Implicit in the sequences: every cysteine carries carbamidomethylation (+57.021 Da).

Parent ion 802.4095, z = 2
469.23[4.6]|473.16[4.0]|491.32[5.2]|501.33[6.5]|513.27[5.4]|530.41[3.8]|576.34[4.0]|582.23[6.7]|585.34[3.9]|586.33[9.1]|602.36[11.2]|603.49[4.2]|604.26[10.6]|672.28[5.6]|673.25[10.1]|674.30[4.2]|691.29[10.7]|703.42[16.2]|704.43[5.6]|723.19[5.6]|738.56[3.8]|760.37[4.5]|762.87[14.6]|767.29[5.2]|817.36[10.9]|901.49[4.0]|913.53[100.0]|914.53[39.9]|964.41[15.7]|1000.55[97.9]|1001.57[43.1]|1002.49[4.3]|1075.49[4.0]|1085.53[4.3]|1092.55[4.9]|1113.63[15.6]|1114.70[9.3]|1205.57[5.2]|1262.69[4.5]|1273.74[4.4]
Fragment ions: 473.16 [b5-H2O], 501.33 [y4], 576.34 [a6], 585.34 [y5-NH3], 586.33 [b6-H2O], 602.36 [y5], 603.49 [y5 isotope], 604.26 [b6], 673.25 [b7-H2O], 691.29 [b7], 703.42 [y6], 704.43 [y6 isotope], 738.56 [y13(2+)], 760.37 [a8], 901.49 [b9], 913.53 [y8], 914.53 [y8 isotope], 1000.55 [y9], 1001.57 [y9 isotope], 1002.49 [b10], 1075.49 [a11], 1085.53 [b11-H2O], 1113.63 [y10], 1114.70 [y10 isotope], 1273.74 [y11]
Candidates, best first:
- AGDSCISPLTTNVLR (prob. 0.99)
Modified residues: only the fixed ones | Calculated monoisotopic mass: 1602.8036 Da | Precursor error: +0.6 ppm | Intensity explained: 81% | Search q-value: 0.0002 | From protein: MPN domain-containing protein (C4B63_45g230, A0A2V2V4E3) | Stretches of unproven order: A1-G2, D3-S4, P8-L9, N12-R15

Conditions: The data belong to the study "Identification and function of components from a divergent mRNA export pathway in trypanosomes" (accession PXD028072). Source species: Trypanosoma cruzi Dm28c. The sample: strain: Dm28c; genotype: wild type. Proteins were subjected to digestion with trypsin. Data were collected on LTQ Orbitrap XL ETD. Expect fragment mass errors of up to 0.5 m/z.